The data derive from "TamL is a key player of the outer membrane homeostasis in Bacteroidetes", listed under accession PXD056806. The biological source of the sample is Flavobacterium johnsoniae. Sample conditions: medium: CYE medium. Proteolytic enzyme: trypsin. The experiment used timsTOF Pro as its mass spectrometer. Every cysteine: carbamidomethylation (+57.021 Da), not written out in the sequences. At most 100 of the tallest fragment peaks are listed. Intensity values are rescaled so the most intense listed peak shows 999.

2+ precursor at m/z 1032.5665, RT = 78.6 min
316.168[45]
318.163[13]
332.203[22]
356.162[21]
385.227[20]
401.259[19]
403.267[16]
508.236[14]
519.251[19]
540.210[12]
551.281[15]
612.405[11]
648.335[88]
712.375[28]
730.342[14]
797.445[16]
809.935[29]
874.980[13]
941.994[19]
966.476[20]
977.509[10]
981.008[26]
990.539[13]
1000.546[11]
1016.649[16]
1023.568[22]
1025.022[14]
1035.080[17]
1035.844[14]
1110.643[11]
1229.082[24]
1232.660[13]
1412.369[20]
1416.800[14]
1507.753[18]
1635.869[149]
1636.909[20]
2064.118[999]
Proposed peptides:
* LAMLPGEEIIHVLPQEFK (90%)
Modified residues: none
Calculated monoisotopic mass: 2063.1125 Da
Intensity explained: 75%
Protein match: Cell division protein FtsA (ftsA, A0A1M5FU04)
Taxon: Flavobacterium johnsoniae
Neutral mass: 2063.118 Da
Order not fixed by the main ion series: L1-M3, P5-E7, E8-L13, Q15-K18
Peak identities: 316.168: b(3)+, 551.281: y(4)+, 648.335: y(5)+, 712.375: b(7)+, 809.935: y(14)-NH3++, 874.980: y(15)++, 1023.568: parent-H2O++, 1416.800: b(13)+, 1635.869: y(14)+, 2064.118: parent+